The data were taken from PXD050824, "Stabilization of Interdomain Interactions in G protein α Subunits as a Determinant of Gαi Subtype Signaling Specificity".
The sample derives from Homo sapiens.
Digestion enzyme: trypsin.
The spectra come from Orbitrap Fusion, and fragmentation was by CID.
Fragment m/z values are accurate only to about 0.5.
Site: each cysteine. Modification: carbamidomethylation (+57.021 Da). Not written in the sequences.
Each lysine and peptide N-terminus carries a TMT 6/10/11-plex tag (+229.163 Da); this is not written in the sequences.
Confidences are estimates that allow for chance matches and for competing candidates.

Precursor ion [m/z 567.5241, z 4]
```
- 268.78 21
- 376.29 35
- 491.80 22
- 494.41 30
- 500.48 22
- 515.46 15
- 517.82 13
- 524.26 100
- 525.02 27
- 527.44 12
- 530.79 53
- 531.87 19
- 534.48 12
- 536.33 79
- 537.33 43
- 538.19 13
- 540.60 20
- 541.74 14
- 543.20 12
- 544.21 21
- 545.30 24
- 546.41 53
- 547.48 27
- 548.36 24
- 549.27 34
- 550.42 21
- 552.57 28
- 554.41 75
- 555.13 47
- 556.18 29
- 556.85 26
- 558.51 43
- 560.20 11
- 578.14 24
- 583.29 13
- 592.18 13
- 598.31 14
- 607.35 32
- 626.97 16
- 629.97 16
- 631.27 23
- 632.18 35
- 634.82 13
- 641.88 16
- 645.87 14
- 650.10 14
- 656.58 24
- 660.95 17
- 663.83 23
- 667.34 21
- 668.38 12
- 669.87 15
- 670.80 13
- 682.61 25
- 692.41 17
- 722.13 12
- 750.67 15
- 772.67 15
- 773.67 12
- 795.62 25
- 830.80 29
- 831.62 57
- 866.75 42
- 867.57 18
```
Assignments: y1 at 376.29; b10^3 at 530.79; y2 at 536.33; b11^3 at 554.41; y3 at 607.35; y9^2 at 692.41; b10^2 at 795.62; b11^2 at 830.80; b12^2 at 866.75
Matches: {"MTWHVHCFTCAACK": "95%"}
Elemental formula: C93[13C]8H153N25[15N]2O24S4
Monoisotopic mass: 2266.0674 Da
Backbone bonds with an ion: 5 of 13
Protein match: PDZ and LIM domain protein 7 (PDLIM7, Q9NR12)
Protein's organism: Homo sapiens
Residues the ladder does not order: M1-V5, H6-C10